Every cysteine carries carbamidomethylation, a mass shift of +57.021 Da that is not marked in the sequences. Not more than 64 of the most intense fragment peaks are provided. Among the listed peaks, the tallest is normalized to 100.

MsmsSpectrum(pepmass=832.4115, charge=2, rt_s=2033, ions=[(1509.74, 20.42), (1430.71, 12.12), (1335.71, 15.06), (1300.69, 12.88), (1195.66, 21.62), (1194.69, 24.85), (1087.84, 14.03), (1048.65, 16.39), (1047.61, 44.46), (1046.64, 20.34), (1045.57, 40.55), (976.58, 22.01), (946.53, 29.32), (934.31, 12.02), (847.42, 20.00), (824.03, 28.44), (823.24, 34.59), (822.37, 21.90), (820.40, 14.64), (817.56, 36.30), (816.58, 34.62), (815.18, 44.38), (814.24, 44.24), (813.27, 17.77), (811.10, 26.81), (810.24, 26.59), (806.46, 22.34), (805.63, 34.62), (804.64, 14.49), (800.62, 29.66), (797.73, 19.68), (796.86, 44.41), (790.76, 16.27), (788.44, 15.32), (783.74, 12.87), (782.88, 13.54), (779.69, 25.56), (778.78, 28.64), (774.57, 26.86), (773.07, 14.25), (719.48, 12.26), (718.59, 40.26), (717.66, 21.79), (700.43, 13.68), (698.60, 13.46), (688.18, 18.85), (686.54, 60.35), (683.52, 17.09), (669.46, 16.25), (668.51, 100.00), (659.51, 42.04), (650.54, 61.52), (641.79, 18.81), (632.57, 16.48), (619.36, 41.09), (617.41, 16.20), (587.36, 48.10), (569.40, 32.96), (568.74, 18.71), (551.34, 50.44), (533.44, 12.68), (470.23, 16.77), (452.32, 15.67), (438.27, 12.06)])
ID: [+26.0157]-KGEEFAEEVGNTISK
ID confidence: favoured
Alternatives: none close
Fragment matches: b4-18 = 452.32, b4 = 470.23, b5 = 617.41, y6 = 619.36, b12^2+ = 659.51, y7 = 718.59, y7 isotope = 719.48, b7 = 817.56, precursor-18^2+ = 823.24, y8 = 847.42, b8 = 946.53, y9 = 976.58, b9 = 1045.57, b9 isotope = 1046.64, y10 = 1047.61, y10 isotope = 1048.65, y11 = 1194.69, y11 isotope = 1195.66, b12-17 = 1300.69, b13 = 1430.71, y14 = 1509.74

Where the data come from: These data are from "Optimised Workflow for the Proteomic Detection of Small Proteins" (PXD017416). Derived from Bacillus subtilis subsp. subtilis str. 168. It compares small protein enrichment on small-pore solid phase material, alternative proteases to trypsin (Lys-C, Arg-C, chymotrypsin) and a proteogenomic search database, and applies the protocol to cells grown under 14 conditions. Recorded for this sample: strain: 168 trp+; material: cells (intracellular proteins); extract: Lys-C digest; method: LTQ Orbitrap Elite, CID. The digest was prepared with trypsin. The fragments were produced by CID. Fragments were measured at unit resolution, so match them within 0.5 m/z.